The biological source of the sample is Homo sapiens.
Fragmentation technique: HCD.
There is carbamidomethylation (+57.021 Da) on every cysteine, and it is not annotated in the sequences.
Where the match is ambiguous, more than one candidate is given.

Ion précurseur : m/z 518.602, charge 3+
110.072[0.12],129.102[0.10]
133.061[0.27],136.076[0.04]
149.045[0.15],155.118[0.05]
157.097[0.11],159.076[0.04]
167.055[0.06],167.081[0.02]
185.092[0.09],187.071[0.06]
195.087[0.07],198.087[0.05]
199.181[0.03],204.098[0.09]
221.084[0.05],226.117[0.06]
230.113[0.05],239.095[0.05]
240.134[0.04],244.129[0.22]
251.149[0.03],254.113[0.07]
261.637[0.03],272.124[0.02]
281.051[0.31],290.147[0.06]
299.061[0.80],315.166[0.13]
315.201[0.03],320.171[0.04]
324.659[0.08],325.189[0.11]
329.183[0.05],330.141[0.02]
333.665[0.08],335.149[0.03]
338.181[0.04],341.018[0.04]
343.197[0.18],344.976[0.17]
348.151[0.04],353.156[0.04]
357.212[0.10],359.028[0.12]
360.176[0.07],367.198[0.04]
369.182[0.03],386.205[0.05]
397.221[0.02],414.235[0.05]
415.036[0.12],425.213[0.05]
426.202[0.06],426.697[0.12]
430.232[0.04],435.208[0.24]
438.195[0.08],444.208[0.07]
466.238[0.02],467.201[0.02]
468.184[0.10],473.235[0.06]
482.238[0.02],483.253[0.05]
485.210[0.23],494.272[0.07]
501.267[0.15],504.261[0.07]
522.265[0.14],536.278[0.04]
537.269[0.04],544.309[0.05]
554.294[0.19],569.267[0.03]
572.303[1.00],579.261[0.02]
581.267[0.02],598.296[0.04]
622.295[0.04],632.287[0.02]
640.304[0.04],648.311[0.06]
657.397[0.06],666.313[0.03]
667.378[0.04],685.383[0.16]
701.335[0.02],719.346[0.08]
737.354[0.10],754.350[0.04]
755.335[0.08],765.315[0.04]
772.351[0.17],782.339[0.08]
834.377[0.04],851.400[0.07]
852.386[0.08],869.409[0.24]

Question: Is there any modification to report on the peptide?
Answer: Yes, the following: deamidation on N2.

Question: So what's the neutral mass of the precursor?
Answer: 1552.784 Da, where the mass equals 3 times (m/z − 1.00728).

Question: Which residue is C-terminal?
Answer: N, that is, asparagine.

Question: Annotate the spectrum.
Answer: y1 +N (133.061); y2 +A (204.098); y4 +GS (348.151); y5 +H (485.210); y6 +I (598.296); y8 +SS (772.351); y9 +P (869.409); y9 2+ (435.208); b2 +KN(deam) (244.129); b3 +V (343.197); b4 +S (430.232); b5 +A (501.267); b6 +A (572.303); b7 +I (685.383); y2-NH3 (187.071); y4-H2O (330.141); y5-H2O (467.201); y5-NH3 (468.184); y6-NH3 (581.267); y8-H2O (754.350); y8-NH3 (755.335); y9-H2O (851.400); y9-NH3 (852.386); y9-H2O 2+ (426.202); y9-NH3 2+ (426.697); b2-H2O (226.117); b3-H2O (325.189); b5-H2O (483.253); b6-H2O (554.294); b7-H2O (667.378); a3 (315.201); a6 (544.309); a7 (657.397); internal PS-CO (157.097); internal SA (159.076); internal PS-H2O (167.081); internal PS (185.092); internal HG (195.087); internal SAA (230.113); internal IH (251.149); internal PSS-H2O (254.113); internal PSS (272.124); internal SIH-H2O (320.171); internal VSAA (329.183); internal SIH (338.181); internal HGSA (353.156); internal SSIH (425.213); internal PSSIH (522.265); imm(H) (110.072)

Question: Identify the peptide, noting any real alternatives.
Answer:
* KN(deam)VSAAIPSSIHGSAN - very strong, 99%

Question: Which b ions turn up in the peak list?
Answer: b2, b3, b4, b5, b6 and b7.

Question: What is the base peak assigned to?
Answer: The ion observed at m/z 572.303 is b6. It represents the first 6 residues (KNVSAA), charge 1+.

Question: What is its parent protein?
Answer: V-set and transmembrane domain-containing protein 2A (VSTM2A, Q8TAG5), residues 174 to 189.

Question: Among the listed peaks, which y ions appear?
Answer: y1, y2, y4, y5, y6, y8 and y9.